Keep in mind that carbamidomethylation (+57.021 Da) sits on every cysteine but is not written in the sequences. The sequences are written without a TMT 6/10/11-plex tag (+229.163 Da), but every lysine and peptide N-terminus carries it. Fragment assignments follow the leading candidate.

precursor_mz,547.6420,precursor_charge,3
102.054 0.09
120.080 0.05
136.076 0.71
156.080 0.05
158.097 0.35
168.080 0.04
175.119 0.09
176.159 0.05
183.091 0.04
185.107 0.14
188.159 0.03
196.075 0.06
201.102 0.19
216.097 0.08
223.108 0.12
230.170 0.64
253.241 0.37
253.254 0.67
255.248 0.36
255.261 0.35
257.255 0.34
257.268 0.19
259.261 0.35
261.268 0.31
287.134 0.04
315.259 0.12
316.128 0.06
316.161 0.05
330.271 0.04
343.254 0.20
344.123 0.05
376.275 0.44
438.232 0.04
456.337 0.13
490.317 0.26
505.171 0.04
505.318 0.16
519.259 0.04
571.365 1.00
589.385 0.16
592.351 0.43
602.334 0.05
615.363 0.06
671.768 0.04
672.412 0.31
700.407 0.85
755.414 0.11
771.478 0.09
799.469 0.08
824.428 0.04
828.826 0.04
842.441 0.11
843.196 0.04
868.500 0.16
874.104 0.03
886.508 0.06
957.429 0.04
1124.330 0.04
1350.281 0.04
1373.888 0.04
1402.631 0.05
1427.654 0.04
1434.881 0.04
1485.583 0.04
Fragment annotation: 376.275 -> y1, 505.318 -> y2, 592.351 -> y3, 755.414 -> y4, 842.441 -> y5, 343.254 -> b1, 456.337 -> b2, 571.365 -> b3, 700.407 -> b4, 799.469 -> b5, 886.508 -> b6, 824.428 -> y5-18, 868.500 -> b6-18, 315.259 -> a1, 672.412 -> a4, 771.478 -> a5, 102.054 -> imm E, 136.076 -> imm Y, 230.170 -> intact tag
Call: LLDEVSYSEK, 0.99
Elemental formula: C68[13C]8H123N13[15N]2O24 | Intensity explained: 51% | Cleavages seen: 9 of 9 | Neutral mass: 1639.904 Da | Stretches of unproven order: none

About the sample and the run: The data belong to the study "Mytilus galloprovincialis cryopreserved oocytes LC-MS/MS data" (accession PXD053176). Species of origin: Mytilus galloprovincialis. The sample: material: oocytes; multiplexed conditions: seawater control, DMSO 1.5 M, ethylene glycol 1.5 M, each cryoprotectant with flash freezing or monitored slow freezing; fraction: 3. Proteolysis: trypsin. Acquisition instrument: LTQ Orbitrap Elite.